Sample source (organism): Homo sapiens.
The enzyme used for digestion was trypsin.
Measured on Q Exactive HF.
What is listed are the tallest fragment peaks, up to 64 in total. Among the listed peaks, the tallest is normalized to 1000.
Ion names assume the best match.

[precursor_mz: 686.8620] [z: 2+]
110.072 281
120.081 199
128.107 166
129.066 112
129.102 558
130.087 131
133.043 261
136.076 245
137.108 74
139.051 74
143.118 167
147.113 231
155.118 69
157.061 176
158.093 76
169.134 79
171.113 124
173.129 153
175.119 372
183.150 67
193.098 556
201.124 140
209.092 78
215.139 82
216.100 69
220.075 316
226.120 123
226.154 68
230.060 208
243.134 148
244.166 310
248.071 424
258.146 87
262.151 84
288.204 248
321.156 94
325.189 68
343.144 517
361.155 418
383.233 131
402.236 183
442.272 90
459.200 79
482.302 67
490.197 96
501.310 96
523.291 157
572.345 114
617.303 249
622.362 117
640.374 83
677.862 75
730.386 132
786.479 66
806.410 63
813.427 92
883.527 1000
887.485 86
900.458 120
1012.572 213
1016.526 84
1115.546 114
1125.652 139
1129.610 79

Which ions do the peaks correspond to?
129.10 y1-H2O
130.09 y1-NH3
133.04 a1
143.12 int(AV-CO)
147.11 y1
171.11 int(AV)
173.13 int(SL-CO)
201.12 int(SL)
215.14 int(TL)
220.08 a2
226.15 y2-H2O
230.06 b2-H2O
243.13 int(LE)
244.17 y2
248.07 b2
258.15 int(AVS)
343.14 b3-H2O
361.16 b3
383.23 int(PTLA)
402.24 y4
442.27 y9 2+
482.30 int(PTLAV)
490.20 b4
501.31 y5
572.35 y6
677.86 precursor-H2O 2+
786.48 y8
883.53 y9
1012.57 y10
1125.65 y11

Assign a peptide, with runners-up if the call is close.
C[Carbamidomethyl]SLEPTLAVSAPK
Match confidence: confident

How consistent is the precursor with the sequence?
Expected m/z 686.8607; deviation +1.9 ppm.

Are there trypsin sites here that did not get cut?
There are none.

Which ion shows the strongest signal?
It is y9 at m/z 883.527: the last 9 residues (PTLAVSAPK), charge 1+.